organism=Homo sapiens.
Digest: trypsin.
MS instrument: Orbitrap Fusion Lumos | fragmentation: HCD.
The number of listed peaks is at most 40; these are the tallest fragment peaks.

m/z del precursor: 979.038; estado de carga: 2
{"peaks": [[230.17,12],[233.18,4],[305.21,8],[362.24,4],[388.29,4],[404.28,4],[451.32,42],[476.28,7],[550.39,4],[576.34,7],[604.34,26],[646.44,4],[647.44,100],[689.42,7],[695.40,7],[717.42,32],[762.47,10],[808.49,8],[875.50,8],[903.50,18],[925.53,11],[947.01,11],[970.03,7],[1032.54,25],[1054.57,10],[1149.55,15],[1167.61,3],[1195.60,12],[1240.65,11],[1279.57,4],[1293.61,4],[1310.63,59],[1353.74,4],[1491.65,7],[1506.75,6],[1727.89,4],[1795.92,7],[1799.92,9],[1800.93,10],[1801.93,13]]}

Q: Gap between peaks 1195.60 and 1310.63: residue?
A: The residue mass of aspartate (D) is 115.03, which matches the gap of 115.03.

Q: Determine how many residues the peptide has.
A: Peptide length = 11 residues.

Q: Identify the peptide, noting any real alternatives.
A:
  (+304.21)-GNQLWEYDPVK(+304.21): confident, 99%

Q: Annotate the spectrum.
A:
mz,ion
305.21,whole tag
362.24,b1
451.32,y1
476.28,b2
550.39,y2
576.34,a3
604.34,b3
647.44,y3
689.42,a4
717.42,b4
762.47,y4
875.50,a5
903.50,b5
925.53,y5
970.03,p-H2O^2
1032.54,b6
1054.57,y6
1167.61,a7
1195.60,b7
1240.65,y7
1293.61,b8-NH3
1310.63,b8
1353.74,y8
1506.75,b10